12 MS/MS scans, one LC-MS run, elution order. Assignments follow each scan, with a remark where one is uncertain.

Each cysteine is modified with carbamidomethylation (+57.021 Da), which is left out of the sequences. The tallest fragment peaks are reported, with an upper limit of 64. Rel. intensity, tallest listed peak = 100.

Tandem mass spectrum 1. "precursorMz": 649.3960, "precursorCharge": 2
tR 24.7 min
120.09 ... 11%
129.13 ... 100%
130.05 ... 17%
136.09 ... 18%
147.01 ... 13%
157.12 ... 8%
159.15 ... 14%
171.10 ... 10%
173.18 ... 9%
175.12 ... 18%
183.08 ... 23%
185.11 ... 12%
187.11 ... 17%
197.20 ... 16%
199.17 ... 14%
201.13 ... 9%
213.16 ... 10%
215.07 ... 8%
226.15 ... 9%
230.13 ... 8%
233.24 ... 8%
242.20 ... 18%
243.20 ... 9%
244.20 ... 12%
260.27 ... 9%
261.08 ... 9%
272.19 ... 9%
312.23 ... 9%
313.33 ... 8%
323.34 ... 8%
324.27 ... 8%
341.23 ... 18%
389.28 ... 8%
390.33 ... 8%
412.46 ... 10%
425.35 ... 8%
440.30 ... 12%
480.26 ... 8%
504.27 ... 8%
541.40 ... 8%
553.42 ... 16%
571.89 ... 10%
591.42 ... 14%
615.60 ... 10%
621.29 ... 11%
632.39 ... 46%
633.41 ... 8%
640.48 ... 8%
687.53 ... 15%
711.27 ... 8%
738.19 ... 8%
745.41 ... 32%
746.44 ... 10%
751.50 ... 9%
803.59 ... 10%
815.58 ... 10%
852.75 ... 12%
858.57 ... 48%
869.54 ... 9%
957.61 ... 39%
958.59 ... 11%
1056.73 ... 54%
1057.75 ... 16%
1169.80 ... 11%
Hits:
- KIVVILPSSGER, 0.99
Formula: C58H104N16O17 | From protein: Cysteine synthase (cysK, P57171) | Position in protein: 294-305
Fragment matches: 1056.73 (y10), 858.57 (y8), 632.39 (y6), 957.61 (y9), 745.41 (y7), 242.20 (b2), 175.12 (y1), 341.23 (b3), 1057.75 (y10+i), 553.42 (b5), 440.30 (b4), 1169.80 (y11), 958.59 (y9+i), 746.44 (y7+i), 633.41 (y6+i), 324.27 (b3-NH3), 157.12 (y1-H2O), 640.48 (prec-H2O^2), 323.34 (b3-H2O)

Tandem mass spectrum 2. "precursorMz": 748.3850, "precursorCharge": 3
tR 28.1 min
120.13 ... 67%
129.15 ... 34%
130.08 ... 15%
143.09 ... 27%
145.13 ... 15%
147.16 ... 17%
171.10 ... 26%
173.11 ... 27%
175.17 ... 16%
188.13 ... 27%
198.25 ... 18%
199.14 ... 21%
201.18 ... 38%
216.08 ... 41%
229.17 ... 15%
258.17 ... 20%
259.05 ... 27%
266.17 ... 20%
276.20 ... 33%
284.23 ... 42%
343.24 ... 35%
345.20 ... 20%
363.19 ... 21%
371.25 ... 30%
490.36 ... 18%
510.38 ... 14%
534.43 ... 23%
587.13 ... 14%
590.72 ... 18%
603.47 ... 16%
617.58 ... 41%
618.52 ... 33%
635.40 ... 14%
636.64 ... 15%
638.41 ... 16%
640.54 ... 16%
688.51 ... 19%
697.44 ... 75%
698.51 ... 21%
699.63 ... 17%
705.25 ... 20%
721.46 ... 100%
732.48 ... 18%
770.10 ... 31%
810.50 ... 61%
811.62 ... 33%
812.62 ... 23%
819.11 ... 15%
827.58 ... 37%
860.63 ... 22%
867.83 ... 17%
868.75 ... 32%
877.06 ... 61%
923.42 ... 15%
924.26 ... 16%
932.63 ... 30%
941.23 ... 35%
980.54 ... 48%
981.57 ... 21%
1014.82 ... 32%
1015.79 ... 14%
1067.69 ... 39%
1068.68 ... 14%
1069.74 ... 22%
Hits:
- NTFQVDLQNNTNTDKLIHK, 0.99
Formula: C96H155N29O33 | From protein: Flagellar M-ring protein (fliF, P57175) | Position in protein: 503-521
Fragment matches: 120.13 (imm F), 877.06 (y15^2), 980.54 (b17^2), 284.23 (y2), 216.08 (b2), 827.58 (y14^2), 941.23 (y16^2), 129.15 (y1-H2O), 1014.82 (y17^2), 770.10 (y13^2), 188.13 (a2), 1069.74 (y9), 199.14 (b2-NH3 or y3^2), 363.19 (b3), 705.25 (b6), 345.20 (b3-H2O), 266.17 (y2-H2O), 147.16 (y1), 867.83 (b15^2 or y15-H2O^2), 638.41 (y5 or b11^2), 924.26 (b16^2), 510.38 (y4)

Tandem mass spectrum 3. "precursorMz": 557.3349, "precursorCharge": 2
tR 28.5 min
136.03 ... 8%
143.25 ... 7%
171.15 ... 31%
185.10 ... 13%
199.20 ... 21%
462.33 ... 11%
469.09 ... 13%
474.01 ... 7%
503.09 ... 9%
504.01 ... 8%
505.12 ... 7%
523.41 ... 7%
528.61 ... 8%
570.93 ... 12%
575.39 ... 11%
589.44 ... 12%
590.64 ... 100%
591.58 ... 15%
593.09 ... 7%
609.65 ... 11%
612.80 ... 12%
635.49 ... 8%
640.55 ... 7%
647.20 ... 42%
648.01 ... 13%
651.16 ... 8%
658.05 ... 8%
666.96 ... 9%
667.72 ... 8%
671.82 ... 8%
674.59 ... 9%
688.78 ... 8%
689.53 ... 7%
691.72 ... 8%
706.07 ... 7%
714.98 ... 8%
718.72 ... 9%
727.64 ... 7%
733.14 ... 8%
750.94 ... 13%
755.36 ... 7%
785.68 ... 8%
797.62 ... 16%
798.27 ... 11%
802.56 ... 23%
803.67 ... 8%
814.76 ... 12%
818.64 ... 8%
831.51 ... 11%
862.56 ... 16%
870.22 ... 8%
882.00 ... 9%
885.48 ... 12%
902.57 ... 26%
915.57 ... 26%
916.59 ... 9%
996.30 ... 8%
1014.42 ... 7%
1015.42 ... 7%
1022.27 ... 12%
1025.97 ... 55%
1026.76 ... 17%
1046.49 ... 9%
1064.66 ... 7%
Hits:
- VVIGGILSNNK, 0.90
Formula: C49H88N14O15 | From protein: Pyruvate kinase (pykA, P57404) | Position in protein: 150-160
Fragment matches: 171.15 (a2), 915.57 (y9), 802.56 (y8), 199.20 (b2), 575.39 (y5), 462.33 (y4), 916.59 (y9+i), 803.67 (y8+i), 727.64 (y7-H2O)

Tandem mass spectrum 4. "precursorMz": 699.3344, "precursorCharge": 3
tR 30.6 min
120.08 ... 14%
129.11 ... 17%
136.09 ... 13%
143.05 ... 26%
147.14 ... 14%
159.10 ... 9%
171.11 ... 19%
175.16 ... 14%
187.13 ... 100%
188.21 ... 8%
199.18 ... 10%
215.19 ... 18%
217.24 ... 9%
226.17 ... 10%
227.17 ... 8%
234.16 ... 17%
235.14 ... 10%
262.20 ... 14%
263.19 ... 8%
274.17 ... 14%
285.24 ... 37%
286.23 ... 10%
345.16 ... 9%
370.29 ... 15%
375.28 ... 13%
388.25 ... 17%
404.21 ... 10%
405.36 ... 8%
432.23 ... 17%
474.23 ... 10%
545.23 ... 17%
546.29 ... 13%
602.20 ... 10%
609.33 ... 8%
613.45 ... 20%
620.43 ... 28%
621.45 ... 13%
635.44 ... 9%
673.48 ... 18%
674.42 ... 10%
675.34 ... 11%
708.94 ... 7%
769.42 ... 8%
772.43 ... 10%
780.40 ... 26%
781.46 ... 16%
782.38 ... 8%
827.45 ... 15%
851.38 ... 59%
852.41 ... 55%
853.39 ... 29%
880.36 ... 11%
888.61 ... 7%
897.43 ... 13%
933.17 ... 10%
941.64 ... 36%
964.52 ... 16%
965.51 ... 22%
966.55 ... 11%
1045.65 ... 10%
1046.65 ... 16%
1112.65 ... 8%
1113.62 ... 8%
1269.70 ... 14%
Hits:
- TIYSHPQPFQQCSDFIK, 0.90
Formula: C95H138N24O28S | From protein: Bifunctional chorismate mutase/prephenate dehydratase (pheA, P57472) | Position in protein: 205-221
Fragment matches: 187.13 (a2), 851.38 (y14-H2O^2 or y14-NH3^2), 941.64 (y15^2), 215.19 (b2), 129.11 (y1-H2O), 827.45 (b7), 1269.70 (y10), 147.14 (y1), 120.08 (imm F), 136.09 (imm Y), 897.43 (y7), 880.36 (y7-NH3), 602.20 (b5), 635.44 (y10^2), 609.33 (y5), 769.42 (y6)

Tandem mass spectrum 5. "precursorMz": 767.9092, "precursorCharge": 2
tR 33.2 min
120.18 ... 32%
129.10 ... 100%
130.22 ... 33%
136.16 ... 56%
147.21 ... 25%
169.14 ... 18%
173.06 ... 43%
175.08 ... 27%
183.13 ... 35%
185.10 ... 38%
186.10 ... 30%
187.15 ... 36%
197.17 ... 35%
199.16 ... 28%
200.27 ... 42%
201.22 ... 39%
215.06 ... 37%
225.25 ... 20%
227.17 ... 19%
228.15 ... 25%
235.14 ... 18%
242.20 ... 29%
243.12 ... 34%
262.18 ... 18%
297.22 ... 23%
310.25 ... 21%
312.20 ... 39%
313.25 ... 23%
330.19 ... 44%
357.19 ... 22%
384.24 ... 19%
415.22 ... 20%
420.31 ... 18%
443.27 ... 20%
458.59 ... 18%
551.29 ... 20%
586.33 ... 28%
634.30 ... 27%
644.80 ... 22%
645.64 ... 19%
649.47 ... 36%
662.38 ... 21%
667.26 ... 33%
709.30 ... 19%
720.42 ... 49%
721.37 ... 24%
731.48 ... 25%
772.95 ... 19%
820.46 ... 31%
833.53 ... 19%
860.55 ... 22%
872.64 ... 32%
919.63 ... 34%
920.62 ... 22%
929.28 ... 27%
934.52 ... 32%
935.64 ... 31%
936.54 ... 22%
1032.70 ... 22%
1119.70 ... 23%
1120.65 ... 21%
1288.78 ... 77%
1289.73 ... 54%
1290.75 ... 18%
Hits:
- GETQSLVSVTLGTSR, 0.90
Formula: C63H111N19O25 | From protein: Polyribonucleotide nucleotidyltransferase (pnp, P57454) | Position in protein: 346-360
Fragment matches: 187.15 (b2), 919.63 (y9), 820.46 (y8), 634.30 (y6), 175.08 (y1), 1119.70 (y11), 1032.70 (y10), 920.62 (y9+i), 169.14 (b2-H2O), 262.18 (y2), 420.31 (y4)

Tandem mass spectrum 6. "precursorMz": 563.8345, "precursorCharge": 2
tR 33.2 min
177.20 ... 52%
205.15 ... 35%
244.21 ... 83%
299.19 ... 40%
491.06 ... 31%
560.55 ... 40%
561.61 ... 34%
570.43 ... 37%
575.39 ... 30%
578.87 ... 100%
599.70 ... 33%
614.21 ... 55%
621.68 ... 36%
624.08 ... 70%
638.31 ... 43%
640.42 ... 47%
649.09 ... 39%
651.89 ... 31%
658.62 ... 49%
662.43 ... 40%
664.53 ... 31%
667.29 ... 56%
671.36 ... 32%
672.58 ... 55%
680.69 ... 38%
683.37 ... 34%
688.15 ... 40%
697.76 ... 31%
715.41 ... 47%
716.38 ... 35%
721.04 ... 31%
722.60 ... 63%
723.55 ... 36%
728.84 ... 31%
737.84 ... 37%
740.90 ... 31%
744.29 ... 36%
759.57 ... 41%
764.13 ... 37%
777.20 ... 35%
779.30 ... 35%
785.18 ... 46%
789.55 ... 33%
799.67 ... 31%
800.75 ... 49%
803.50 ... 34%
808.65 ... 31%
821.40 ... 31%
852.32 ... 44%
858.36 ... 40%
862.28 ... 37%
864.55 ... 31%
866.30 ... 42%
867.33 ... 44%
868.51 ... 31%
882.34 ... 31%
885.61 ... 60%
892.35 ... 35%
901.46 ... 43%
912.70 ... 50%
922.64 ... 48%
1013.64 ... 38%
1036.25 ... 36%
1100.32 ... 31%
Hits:
- IQGIGPGFIPK, 0.90
Formula: C54H87N13O13 | From protein: Cysteine synthase (cysK, P57171) | Position in protein: 227-237
Fragment matches: 244.21 (y2), 885.61 (y9), 715.41 (y7), 299.19 (b3), 1013.64 (y10)

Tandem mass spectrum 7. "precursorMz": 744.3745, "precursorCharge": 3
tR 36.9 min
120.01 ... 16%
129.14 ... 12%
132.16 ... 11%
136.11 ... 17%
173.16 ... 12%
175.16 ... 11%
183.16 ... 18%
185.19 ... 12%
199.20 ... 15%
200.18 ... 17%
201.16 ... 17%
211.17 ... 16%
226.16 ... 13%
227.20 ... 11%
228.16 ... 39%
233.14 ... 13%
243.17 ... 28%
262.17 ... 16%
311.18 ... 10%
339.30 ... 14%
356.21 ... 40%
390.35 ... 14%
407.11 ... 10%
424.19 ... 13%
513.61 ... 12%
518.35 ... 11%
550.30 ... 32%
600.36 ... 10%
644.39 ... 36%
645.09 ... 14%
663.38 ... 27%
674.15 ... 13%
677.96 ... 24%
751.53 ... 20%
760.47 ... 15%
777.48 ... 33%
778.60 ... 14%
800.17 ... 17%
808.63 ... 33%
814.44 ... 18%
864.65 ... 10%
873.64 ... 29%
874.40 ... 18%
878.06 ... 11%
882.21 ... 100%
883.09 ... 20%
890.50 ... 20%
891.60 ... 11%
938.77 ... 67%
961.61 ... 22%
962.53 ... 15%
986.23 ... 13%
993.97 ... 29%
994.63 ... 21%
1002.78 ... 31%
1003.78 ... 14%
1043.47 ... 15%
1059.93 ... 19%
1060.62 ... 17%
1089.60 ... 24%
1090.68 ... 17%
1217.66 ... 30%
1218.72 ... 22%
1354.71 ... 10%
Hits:
- INQIFNFHQQALNLCSQR, 0.99
Formula: C97H151N31O28S | From protein: Flagellar basal body rod protein FlgB (flgB, P57419) | Position in protein: 5-22
Fragment matches: 882.21 (y14^2), 938.77 (y15^2), 356.21 (b3), 228.16 (b2), 777.48 (y6), 808.63 (y13^2), 550.30 (y4), 1002.78 (y16^2), 1217.66 (y10), 663.38 (y5), 1089.60 (y9), 677.96 (y11^2), 1218.72 (y10+i), 961.61 (y8), 751.53 (y12^2), 890.50 (y7), 1059.93 (y17^2), 200.18 (a2), 1090.68 (y9+i), 211.17 (b2-NH3), 120.01 (imm F), 962.53 (y8+i), 778.60 (y6+i), 390.35 (y3), 891.60 (y7+i), 175.16 (y1), 600.36 (y10-H2O^2), 1354.71 (y11)

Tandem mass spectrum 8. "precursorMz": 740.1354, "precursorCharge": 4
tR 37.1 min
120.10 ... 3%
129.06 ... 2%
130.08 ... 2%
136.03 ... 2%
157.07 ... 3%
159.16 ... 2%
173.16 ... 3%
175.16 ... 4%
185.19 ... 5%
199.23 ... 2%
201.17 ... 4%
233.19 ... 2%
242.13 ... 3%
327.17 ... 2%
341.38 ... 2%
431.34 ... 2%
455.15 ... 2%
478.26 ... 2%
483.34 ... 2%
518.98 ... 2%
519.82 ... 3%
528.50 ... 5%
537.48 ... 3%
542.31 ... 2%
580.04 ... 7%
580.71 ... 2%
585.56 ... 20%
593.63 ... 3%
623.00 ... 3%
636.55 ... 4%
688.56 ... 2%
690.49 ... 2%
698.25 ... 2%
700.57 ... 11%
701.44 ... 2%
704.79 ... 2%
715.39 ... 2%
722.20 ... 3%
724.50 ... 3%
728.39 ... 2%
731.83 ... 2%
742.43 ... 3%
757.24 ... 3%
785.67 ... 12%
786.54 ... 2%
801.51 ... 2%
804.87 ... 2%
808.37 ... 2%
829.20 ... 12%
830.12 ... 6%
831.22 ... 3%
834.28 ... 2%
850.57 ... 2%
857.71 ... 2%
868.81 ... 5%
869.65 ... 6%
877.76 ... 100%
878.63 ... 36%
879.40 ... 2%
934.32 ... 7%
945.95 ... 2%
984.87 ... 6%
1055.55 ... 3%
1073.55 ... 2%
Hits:
- EAGTNSSLETTLPSGLQLGTGVRPVSTER, 0.90
Formula: C123H209N37O47 | From protein: Flagellar basal-body rod protein FlgG (flgG, P57424) | Position in protein: 51-79
Fragment matches: 877.76 (y17^2), 585.56 (y17^3), 829.20 (y16^2), 785.67 (y15^2), 700.57 (y13^2), 934.32 (y18^2), 175.16 (y1), 201.17 (b2), 173.16 (a2), 742.43 (b8-H2O), 157.07 (y1-H2O), 1073.55 (b11-H2O), 455.15 (b5-H2O)

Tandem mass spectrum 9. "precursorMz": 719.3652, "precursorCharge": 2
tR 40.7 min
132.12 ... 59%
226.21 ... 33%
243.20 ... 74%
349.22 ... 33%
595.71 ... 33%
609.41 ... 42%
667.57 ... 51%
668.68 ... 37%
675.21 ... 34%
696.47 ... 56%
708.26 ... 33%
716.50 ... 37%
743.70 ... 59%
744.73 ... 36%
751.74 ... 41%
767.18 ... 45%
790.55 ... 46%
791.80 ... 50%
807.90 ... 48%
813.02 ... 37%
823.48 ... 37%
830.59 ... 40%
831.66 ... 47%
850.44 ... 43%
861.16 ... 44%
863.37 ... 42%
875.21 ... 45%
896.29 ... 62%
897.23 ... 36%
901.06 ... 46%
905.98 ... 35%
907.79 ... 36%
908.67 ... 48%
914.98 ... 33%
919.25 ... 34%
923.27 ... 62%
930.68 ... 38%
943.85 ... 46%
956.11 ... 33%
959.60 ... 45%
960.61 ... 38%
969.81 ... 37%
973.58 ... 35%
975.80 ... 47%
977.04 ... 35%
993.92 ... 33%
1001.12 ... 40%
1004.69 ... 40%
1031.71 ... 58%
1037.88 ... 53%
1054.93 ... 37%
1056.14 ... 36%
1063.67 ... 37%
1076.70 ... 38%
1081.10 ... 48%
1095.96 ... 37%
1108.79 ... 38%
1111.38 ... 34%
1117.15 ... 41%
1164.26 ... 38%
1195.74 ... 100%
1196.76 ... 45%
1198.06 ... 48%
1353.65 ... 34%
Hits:
- NQSAEVLSFLSDK, 0.99
Formula: C62H100N16O23 | From protein: Flagellar motor switch protein FliG (fliG, P57176) | Position in protein: 140-152
Fragment matches: 1195.74 (y11), 243.20 (b2), 696.47 (y6), 908.67 (y8), 1196.76 (y11+i), 609.41 (y5), 1108.79 (y10), 226.21 (b2-NH3), 349.22 (y3)

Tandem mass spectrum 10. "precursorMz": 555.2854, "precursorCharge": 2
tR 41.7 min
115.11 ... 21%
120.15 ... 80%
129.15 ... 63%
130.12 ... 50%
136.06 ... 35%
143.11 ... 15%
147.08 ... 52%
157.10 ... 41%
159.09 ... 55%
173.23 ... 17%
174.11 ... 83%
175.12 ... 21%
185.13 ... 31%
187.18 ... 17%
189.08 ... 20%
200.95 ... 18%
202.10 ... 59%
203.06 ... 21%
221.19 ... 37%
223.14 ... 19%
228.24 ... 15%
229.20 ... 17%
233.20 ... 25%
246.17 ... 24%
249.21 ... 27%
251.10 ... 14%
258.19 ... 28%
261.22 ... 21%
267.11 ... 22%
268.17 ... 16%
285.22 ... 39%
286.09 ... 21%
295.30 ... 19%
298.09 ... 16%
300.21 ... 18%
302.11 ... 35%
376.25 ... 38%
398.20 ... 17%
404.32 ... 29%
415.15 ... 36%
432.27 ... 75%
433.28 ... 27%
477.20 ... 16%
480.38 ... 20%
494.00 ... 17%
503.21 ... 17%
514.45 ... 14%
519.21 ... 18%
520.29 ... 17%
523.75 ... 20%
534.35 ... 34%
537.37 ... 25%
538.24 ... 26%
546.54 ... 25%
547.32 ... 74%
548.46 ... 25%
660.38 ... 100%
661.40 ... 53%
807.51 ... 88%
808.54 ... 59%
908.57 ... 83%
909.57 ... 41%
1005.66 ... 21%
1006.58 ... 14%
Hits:
- NSTFLDWVK, 0.99
Formula: C52H76N12O15 | From protein: Cytochrome bo(3) ubiquinol oxidase subunit 2 (cyoA, P57544) | Position in protein: 219-227
Fragment matches: 660.38 (y5), 807.51 (y6), 908.57 (y7), 174.11 (a2), 120.15 (imm F), 432.27 (y3), 547.32 (y4), 129.15 (y1-H2O), 808.54 (y6+i), 202.10 (b2), 159.09 (imm W), 661.40 (y5+i), 147.08 (y1), 909.57 (y7+i), 285.22 (b3-H2O), 185.13 (b2-NH3), 404.32 (y6^2), 433.28 (y3+i), 548.46 (y4+i), 546.54 (prec-H2O^2), 246.17 (y2), 229.20 (y2-NH3), 228.24 (y2-H2O)

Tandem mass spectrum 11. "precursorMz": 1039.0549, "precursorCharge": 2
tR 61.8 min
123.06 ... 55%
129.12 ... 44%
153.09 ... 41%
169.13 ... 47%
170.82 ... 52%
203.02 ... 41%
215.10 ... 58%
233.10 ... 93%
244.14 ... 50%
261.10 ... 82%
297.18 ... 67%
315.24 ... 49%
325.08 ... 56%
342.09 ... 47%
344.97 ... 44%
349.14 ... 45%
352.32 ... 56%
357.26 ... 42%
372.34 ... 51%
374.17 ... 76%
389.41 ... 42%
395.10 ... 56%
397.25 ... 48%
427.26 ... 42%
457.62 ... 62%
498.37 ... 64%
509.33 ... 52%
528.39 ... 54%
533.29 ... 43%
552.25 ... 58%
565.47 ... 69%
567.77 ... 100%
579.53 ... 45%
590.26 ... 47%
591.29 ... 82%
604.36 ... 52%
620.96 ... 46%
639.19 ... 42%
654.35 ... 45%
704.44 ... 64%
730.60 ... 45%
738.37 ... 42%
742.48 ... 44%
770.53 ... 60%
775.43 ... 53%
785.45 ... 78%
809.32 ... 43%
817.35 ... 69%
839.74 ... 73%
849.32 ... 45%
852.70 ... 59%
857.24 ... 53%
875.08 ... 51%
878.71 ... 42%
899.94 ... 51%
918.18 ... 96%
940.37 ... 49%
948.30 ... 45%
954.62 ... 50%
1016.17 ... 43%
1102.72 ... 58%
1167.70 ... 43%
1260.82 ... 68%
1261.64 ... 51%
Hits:
- M[Oxidation]ILSQEVASLITALGCGIGK, 0.90
Formula: C89H157N23O29S2 | From protein: DNA gyrase subunit B (gyrB, P57126) | Position in protein: 461-480
Fragment matches: 233.10 (a2), 261.10 (b2), 591.29 (y6), 374.17 (y4 or b3), 817.35 (b7), 1260.82 (y13), 704.44 (y7), 852.70 (y17^2), 1102.72 (y11), 775.43 (y8), 1261.64 (y13+i), 129.12 (y1-H2O)

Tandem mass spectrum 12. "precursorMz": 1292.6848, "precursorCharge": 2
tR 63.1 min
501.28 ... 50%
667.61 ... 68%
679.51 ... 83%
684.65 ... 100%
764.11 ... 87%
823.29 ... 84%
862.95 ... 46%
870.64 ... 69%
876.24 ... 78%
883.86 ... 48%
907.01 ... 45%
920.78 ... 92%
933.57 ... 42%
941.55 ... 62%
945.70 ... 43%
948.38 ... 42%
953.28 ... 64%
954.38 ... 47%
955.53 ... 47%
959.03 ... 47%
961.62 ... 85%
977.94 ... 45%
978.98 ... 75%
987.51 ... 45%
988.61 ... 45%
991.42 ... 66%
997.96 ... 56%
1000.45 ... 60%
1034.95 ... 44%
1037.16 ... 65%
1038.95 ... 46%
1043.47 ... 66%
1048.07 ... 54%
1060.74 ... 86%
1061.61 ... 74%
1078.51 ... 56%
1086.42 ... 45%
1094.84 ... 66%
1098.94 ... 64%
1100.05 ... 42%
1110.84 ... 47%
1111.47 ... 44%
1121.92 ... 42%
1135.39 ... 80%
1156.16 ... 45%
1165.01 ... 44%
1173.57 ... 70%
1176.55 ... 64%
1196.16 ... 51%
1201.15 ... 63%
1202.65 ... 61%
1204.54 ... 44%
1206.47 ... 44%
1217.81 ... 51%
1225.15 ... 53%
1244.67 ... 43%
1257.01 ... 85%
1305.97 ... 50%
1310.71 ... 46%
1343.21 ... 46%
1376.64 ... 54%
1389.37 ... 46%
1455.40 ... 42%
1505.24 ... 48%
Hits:
- AEAVLNQNTIEDIILASDAIMIAR, 0.60
Fragment matches: 1060.74 (y10), 1173.57 (y11), 941.55 (b9)

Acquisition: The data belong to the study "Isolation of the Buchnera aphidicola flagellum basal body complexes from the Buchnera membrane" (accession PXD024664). Sample from Buchnera aphidicola str. APS (Acyrthosiphon pisum). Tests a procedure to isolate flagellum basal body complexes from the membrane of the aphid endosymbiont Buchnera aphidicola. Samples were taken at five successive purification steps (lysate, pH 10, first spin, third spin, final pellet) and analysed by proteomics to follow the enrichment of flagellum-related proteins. Experimental condition: strain: APS (symbiont of Acyrthosiphon pisum); material: Buchnera cells isolated from pea aphids; host: Acyrthosiphon pisum line LSR1, 4th instar. Digest: trypsin. Acquired on Orbitrap Fusion. Fragment masses are of low resolution, good to about 0.5 m/z.